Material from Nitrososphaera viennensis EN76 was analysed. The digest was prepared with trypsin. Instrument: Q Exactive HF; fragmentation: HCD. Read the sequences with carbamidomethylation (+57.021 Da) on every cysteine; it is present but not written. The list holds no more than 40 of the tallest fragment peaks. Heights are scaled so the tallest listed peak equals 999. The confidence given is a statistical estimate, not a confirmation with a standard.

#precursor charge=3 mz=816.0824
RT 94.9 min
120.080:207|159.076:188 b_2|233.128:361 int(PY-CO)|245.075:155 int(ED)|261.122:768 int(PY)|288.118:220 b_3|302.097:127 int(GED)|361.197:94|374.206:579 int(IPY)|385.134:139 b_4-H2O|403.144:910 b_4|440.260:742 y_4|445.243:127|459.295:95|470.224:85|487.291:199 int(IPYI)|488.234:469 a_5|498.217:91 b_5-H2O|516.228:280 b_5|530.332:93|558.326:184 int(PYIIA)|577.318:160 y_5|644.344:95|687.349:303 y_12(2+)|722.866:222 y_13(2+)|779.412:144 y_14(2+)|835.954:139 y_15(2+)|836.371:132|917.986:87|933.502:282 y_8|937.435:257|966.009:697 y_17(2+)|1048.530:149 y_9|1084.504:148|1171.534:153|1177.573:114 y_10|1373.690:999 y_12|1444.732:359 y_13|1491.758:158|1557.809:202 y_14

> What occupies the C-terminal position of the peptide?
The residue is arginine (R).

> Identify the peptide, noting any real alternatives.
TGEDIPYIIAPVEDGWLHPPAR
Confidence: 0.99

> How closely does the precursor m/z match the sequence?
That is an error of -3.1 ppm, since the calculated m/z is 816.0849.